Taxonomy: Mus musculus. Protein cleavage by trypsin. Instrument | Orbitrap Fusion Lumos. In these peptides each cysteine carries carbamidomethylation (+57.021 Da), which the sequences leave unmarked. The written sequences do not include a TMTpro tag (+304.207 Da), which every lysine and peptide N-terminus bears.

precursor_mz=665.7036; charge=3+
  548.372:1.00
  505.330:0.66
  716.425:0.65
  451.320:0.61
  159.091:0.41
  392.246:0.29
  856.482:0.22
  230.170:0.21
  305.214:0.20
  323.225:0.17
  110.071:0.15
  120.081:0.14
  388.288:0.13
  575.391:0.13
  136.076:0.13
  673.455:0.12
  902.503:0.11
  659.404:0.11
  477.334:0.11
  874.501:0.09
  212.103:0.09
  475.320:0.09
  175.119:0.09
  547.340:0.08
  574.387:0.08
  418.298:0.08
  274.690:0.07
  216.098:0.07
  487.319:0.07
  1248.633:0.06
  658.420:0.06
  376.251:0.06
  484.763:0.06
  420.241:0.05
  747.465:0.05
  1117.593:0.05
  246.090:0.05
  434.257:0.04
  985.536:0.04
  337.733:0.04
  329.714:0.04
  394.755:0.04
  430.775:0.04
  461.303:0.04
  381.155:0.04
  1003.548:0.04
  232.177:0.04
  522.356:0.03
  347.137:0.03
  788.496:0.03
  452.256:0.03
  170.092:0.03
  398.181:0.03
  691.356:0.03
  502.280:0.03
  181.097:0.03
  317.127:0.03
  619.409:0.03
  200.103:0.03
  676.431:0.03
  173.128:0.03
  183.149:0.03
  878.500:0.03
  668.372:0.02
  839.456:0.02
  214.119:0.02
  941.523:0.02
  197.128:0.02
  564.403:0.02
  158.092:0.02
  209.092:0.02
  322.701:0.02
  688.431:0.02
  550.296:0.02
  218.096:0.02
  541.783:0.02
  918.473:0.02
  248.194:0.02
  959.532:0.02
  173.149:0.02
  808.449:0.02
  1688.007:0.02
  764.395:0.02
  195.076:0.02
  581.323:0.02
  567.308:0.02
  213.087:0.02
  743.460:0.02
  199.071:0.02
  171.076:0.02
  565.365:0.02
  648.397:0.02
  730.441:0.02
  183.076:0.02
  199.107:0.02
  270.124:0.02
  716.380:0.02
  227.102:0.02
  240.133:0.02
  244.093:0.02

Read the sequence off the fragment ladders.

The 3+ precursor at m/z 665.7036 corresponds to a neutral mass of 1994.089 Da.

Reading the y ions from the C-terminus, with water plus a proton (19.018) as the start:
y1 451.320: +432.302 = K(+304.21)
y2 548.372: +97.052 = P
y3 676.431: +128.059 = Q
y4 747.465: +71.034 = A
y5 878.500: +131.035 = M
Step from the final y ion to the whole peptide (MH+): 1116.60 = an unassigned stretch

b ladder, read from the N-terminal end, beginning with a proton (1.007):
b1 392.246: +391.239 = S with the terminal +304.21
b2 505.330: +113.084 = L/I
b4 716.425: +211.095 = a gap that may be N + P (this step gives no order)
b5 902.503: +186.078 = W
b6 1003.548: +101.045 = T
b7 1117.593: +114.045 = N
b8 1248.633: +131.040 = M

What the steps support is SL<211.095>WTNMAQPK; they leave the rest open. L is written for L/I.

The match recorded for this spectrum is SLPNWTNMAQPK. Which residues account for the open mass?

The gap of 211.095 is PN, calculated 211.096.
Whole peptide: calculated 1994.090 Da, measured 1994.089.

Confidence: 99%
Annotated peaks: 159.09 imm W, 200.10 AQ internal, 212.10 PN internal, 216.10 TN internal, 218.10 NM-CO internal, 246.09 NM internal, 274.69 y2^2, 305.21 tag ion, 317.13 NMA internal, 347.14 TNM internal, 392.25 b1, 398.18 PNW internal, 451.32 y1, 477.33 a2, 487.32 b2-H2O, 505.33 b2, 548.37 y2, 574.39 a3, 658.42 y3-H2O, 659.40 y3-NH3, 676.43 y3, 688.43 a4, 716.43 b4, 730.44 y4-NH3, 747.47 y4, 878.50 y5, 902.50 b5, 985.54 b6-H2O, 1003.55 b6, 1117.59 b7, 1248.63 b8